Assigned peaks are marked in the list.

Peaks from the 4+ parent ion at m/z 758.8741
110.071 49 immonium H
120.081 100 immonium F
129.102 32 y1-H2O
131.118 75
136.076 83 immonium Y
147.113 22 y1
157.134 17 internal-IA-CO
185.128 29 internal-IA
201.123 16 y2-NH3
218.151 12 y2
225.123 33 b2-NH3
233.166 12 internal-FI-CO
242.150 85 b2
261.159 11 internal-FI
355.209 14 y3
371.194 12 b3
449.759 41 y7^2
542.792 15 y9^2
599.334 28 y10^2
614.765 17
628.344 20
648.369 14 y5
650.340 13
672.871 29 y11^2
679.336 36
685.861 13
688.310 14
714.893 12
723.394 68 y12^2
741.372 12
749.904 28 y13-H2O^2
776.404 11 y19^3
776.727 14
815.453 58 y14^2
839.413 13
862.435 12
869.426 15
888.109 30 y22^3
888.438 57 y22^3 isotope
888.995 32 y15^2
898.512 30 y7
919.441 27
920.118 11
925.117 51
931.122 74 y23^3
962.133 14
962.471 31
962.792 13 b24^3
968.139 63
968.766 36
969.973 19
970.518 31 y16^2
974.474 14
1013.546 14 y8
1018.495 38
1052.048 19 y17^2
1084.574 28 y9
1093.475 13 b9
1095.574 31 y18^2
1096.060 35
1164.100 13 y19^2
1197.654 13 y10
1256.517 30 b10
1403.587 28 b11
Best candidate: LQEGYDHSYYFIATFIADHIRHHAK (secure, 99%)
Modified residues: none; Error: -1.9 ppm; Share of listed intensity explained: 68%; Cleavages seen: 18 of 24; Protein match: S-formylglutathione hydrolase (Esd, Q9R0P3); Species: Mus musculus; Measured neutral mass: 3031.467 Da; Order not shown by the fragments: L1-Q2, G4-D6, I12-A13, H19-I20, R21-H22

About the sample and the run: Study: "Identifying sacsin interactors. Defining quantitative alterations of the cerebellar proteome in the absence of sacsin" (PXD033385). The study's record names Homo sapiens and Mus musculus. Sample details: strain: C57BL/6; material: cerebellum; genotype: wild type; extract: whole tissue lysate (8 M urea); method: Orbitrap Exploris 480. Protease: trypsin. Fragmentation mode: HCD.